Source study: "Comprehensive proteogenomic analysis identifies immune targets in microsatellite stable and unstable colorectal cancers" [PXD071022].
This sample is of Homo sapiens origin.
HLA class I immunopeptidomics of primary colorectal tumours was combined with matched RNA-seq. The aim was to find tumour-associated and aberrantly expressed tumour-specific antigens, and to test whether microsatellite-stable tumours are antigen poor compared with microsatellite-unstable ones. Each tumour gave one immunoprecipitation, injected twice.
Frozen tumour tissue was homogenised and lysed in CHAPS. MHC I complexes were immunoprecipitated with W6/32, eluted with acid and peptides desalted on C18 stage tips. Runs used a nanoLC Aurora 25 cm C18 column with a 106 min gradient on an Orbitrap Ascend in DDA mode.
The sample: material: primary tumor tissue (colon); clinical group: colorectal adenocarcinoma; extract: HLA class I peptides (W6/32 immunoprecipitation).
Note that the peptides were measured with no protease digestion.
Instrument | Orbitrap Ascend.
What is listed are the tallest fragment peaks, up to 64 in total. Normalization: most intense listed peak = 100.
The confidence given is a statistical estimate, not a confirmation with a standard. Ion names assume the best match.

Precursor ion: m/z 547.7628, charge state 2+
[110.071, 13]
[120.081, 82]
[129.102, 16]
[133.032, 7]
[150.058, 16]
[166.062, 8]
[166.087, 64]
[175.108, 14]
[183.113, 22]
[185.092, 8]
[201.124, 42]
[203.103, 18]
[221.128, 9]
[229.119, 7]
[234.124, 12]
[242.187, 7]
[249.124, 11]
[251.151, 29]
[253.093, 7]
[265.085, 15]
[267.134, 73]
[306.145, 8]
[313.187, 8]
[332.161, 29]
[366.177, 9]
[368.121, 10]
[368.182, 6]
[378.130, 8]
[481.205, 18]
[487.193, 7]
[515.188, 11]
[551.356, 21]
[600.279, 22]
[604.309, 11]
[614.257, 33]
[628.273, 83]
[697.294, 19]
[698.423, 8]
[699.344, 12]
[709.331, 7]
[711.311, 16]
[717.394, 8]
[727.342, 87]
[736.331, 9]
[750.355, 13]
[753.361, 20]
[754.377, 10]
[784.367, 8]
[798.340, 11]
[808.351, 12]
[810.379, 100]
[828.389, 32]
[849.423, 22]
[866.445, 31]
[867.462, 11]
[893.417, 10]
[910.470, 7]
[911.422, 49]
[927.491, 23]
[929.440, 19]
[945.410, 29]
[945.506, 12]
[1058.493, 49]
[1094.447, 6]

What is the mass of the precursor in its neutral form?
1093.511 Da, from (m/z − 1.00728) × 2.

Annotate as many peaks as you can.
166.087 [y1]; 267.134 [y2]; 368.182 [y3]; 251.151 [b2]; 366.177 [b3]; 481.205 [b4]; 628.273 [b5]; 727.342 [b6]; 828.389 [b7]; 929.440 [b8]; 249.124 [y2-H2O]; 709.331 [b6-H2O]; 810.379 [b7-H2O]; 911.422 [b8-H2O]; 600.279 [a5]; 699.344 [a6]; 175.108 [internal TT-CO]; 183.113 [internal VT-H2O]; 185.092 [internal TT-H2O]; 201.124 [internal VT]; 203.103 [internal TT]; 253.093 [internal HD]; 368.121 [internal HDD]; 378.130 [internal DDF]; 515.188 [internal HDDF]; 110.071 [immonium H]; 120.081 [immonium F]

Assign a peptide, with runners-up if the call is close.
IHDDFVTTF
Est. probability: 0.99

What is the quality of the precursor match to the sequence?
m/z (calc) = 547.7613; error = +2.8 ppm.